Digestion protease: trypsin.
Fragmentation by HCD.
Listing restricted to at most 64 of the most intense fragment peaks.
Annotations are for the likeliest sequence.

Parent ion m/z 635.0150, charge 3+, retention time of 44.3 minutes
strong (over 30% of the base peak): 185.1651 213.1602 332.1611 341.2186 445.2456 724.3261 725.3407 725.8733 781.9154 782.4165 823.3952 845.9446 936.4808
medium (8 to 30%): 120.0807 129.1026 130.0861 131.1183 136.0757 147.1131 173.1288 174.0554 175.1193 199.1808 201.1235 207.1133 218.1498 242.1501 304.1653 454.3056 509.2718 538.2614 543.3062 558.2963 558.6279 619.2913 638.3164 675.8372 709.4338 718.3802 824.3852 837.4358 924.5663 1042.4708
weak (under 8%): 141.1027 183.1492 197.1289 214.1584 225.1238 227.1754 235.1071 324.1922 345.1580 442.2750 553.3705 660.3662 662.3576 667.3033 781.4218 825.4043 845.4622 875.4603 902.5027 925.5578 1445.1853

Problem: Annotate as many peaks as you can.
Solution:
ion	m/z
y1-H2O	129.1026
y1-NH3	130.0861
immonium Y	136.0757
y1	147.1131
a2	185.1651
y2-NH3	201.1235
YA-CO internal	207.1133
b2	213.1602
y2	218.1498
YA internal	235.1071
IQ internal	242.1501
b3-NH3	324.1922
b3	341.2186
b4	454.3056
y5	509.2718
b5	553.3705
y11++	619.2913
y6	638.3164
y12++	675.8372
y14++	781.9154
y14++ isotope	782.4165
y15-NH3++	837.4358
y15++	845.9446

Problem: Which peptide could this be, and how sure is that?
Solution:
1) VIQIVINRDDVQ[Deamidated]GYAAK - 98%

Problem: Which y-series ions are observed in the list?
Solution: y1, y2, y5, y6, y11, y12, y14 and y15.

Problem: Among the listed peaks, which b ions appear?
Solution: b2, b3, b4 and b5.

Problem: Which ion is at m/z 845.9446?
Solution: What appears at m/z 845.9446 is y15++, namely the last 15 residues (QIVINRDDVQGYAAK), charge 2+.

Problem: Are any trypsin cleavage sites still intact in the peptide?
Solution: Missed sites: 1, after R8.